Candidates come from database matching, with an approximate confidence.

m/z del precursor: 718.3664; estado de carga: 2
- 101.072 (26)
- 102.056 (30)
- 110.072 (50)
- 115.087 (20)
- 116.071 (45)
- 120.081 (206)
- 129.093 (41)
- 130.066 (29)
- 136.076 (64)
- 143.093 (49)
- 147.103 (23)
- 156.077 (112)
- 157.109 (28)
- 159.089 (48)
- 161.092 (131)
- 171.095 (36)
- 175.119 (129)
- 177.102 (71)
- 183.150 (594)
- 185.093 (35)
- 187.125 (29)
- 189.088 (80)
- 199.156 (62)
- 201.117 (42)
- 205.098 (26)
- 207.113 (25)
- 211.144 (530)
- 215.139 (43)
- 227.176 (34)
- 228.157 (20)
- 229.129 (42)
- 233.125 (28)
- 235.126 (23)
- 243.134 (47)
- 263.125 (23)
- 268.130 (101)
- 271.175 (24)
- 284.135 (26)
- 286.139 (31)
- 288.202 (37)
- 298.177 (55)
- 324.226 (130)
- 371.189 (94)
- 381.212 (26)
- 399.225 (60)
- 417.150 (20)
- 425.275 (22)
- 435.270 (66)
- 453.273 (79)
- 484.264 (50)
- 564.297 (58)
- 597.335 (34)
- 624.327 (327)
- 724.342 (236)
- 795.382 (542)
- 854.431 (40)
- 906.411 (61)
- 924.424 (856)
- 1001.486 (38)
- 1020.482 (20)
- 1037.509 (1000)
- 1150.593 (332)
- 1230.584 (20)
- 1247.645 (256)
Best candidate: TSPLLEAC(cam)EFLR - firm, 99%
Mods: carbamidomethylation on C8
Explained intensity: 82%
Source protein: Lactotransferrin (LTF, P02788)
Protein's organism: Homo sapiens
Observed mass: 1434.718 Da
Identified fragments: 102.056: imm. E | 120.081: imm. F | 157.109: y1-H2O | 161.092: a2 | 175.119: y1 | 183.150: int PL-CO | 185.093: int SP | 189.088: b2 | 211.144: int PL | 215.139: int LE-CO | 227.176: int LL | 243.134: int LE | 268.130: b3-H2O | 271.175: y2-NH3 | 286.139: b3 | 288.202: y2 | 298.177: int SPL | 324.226: int PLL | 381.212: b4-H2O | 399.225: b4 | 435.270: y3 | 453.273: int PLLE | 624.327: y10^2 | 724.342: y5 | 795.382: y6 | 906.411: y7-H2O | 924.424: y7 | 1020.482: y8-NH3 | 1037.509: y8 | 1150.593: y9 | 1247.645: y10

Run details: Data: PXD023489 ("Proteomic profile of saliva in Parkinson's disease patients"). This one is from Homo sapiens. Experimental condition: material: saliva. Enzymatic digestion was performed using trypsin. Recorded on Q Exactive.